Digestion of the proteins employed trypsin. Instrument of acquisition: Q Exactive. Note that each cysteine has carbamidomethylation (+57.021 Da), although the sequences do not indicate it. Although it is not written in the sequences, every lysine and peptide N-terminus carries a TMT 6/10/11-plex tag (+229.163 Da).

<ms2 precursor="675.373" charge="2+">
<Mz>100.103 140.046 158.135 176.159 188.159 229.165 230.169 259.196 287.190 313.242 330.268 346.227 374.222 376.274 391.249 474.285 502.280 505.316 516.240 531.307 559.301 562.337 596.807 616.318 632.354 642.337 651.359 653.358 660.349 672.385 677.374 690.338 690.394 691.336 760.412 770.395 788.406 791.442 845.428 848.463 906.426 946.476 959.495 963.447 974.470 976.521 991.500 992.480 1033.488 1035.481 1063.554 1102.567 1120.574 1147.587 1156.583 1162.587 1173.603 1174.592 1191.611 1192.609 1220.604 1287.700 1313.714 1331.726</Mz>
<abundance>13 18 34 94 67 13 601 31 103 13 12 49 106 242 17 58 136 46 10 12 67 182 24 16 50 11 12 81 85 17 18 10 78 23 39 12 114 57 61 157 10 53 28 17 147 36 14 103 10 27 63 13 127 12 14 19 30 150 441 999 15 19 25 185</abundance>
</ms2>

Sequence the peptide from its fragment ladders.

Precursor: m/z 675.373; charge: 2+; neutral mass: 1348.731 Da.

y ladder (C-terminus first), start = water + proton (19.018):
y1 376.274: +357.256 = K(+229.16)
y2 505.316: +129.042 = E
y3 562.337: +57.021 = G
y4 690.394: +128.057 = Q
y5 791.442: +101.048 = T
y6 848.463: +57.021 = G
y7 976.521: +128.058 = Q
y8 1063.554: +87.033 = S
Last y -> MH+ (whole peptide): 286.18 = G with the terminal +229.16

b series (read from the N-terminus; start 1.007, a proton):
b1 287.190: +286.183 = G with the terminal +229.16
b2 374.222: +87.032 = S
b3 502.280: +128.058 = Q
b4 559.301: +57.021 = G
b5 660.349: +101.048 = T
b6 788.406: +128.057 = Q
b7 845.428: +57.022 = G
b8 974.470: +129.042 = E
How far from the last b ion to MH+ minus water? 357.26 = K(+229.16)

The spectrum matches GSQGTQGEK, whose calculated mass is 1348.735 Da.

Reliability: 0.99
Assigned peaks: y1 at 376.274 | y2 at 505.316 | y3 at 562.337 | y4 at 690.394 | y5 at 791.442 | y6 at 848.463 | y7 at 976.521 | y8 at 1063.554 | b1 at 287.190 | b2 at 374.222 | b3 at 502.280 | b4 at 559.301 | b5 at 660.349 | b6 at 788.406 | b7 at 845.428 | b8 at 974.470 | y4-H2O at 672.385 | y7-NH3 at 959.495 | b5-H2O at 642.337 | b6-H2O at 770.395 | a1 at 259.196 | a2 at 346.227 | a3 at 474.285 | a4 at 531.307 | a5 at 632.354 | a6 at 760.412 | a8 at 946.476 | intact tag at 230.169